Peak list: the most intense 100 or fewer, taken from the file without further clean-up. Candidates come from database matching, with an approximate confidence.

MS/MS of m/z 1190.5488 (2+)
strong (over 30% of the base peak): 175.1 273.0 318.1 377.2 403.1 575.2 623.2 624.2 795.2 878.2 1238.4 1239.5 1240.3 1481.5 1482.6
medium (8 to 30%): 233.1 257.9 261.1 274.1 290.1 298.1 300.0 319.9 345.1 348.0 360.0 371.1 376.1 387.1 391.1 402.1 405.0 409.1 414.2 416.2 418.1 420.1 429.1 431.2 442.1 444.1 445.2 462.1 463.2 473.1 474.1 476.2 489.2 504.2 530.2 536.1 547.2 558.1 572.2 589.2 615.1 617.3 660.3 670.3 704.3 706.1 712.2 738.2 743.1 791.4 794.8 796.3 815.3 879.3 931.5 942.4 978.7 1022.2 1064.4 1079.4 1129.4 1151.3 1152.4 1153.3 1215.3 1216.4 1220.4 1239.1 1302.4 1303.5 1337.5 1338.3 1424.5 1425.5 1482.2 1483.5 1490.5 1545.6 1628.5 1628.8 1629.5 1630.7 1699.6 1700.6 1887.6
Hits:
1. LGFIGEAFGSVSSWM(+15.99)GDFVSDR	0.99
Modifications: oxidation on M15; Molecular formula: C107H154N26O34S; Calculated mass: 2379.0841 Da; Error: -0.5 ppm; Share of listed intensity explained: 32%; Species: Trichodesmium erythraeum; Order not shown by the fragments: L1-F3, G5-E6, A7-F8, G9-V11, S13-W14, S20-D21
Identified fragments:
- y1, 175.1
- y3, 377.2
- y4, 476.2
- y5, 623.2
- y6, 738.2
- y7, 795.2
- y8, 942.4
- y10, 1215.3
- y11, 1302.4
- y14, 1545.6
- b3, 318.1
- b4, 431.2
- b6, 617.3
- y2-NH3, 273.0
- b3-H2O, 300.0
- b7-H2O, 670.3
- a4, 403.1
- a6, 589.2
- a7, 660.3
- y2 or a3, 290.1
- y5 13C, 624.2
- y7 13C, 796.3
- y10 13C, 1216.4

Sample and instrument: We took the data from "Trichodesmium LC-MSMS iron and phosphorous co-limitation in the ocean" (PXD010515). Species sampled: Trichodesmium erythraeum IMS101. Sample details: strain: IMS101. The protein sample was treated with trypsin for digestion. Instrument for these spectra: Orbitrap Fusion. Fragment tolerance: 0.5 m/z.